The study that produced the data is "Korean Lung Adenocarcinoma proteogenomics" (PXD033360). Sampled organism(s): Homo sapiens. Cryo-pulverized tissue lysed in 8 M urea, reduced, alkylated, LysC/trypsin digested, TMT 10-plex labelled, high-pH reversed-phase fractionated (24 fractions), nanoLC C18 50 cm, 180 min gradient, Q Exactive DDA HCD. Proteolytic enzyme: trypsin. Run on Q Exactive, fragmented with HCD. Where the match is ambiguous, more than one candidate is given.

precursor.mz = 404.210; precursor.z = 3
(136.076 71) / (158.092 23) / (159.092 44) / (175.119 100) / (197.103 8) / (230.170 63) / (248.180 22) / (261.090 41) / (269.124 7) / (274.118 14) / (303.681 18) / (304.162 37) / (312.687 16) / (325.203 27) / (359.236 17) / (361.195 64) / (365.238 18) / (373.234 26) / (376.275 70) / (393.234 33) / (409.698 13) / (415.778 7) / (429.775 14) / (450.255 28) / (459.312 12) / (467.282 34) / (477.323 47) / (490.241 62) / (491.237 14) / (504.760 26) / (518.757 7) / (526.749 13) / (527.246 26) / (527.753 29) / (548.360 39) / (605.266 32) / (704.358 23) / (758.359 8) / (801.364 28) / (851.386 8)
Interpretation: (+229.16)-YGRDWER
P(correct): 99%
Modifications: a TMT 6/10/11-plex tag on the N-terminus | Elemental formula: C51[13C]4H80N15[15N]O15 | Explained intensity: 56% | Source protein: 7-dehydrocholesterol reductase (DHCR7, Q9UBM7) | Position in protein: 455-461 | Protein's organism: Homo sapiens
Peaks accounted for:
(136.076 71) immonium Y / (158.092 23) y1-NH3 / (159.092 44) immonium W / (175.119 100) y1 / (197.103 8) unassigned / (230.170 63) cleaved tag / (248.180 22) unassigned / (261.090 41) unassigned / (269.124 7) unassigned / (274.118 14) unassigned / (303.681 18) b3(2+) / (304.162 37) y2 / (312.687 16) unassigned / (325.203 27) unassigned / (359.236 17) unassigned / (361.195 64) b4(2+) / (365.238 18) a1 / (373.234 26) unassigned / (376.275 70) unassigned / (393.234 33) b1 / (409.698 13) y6(2+) / (415.778 7) unassigned / (429.775 14) unassigned / (450.255 28) b2 / (459.312 12) unassigned / (467.282 34) unassigned / (477.323 47) unassigned / (490.241 62) y3 / (491.237 14) unassigned / (504.760 26) unassigned / (518.757 7) b6(2+) / (526.749 13) unassigned / (527.246 26) unassigned / (527.753 29) unassigned / (548.360 39) unassigned / (605.266 32) y4 / (704.358 23) b4-NH3 / (758.359 8) unassigned / (801.364 28) y6-NH3 / (851.386 8) unassigned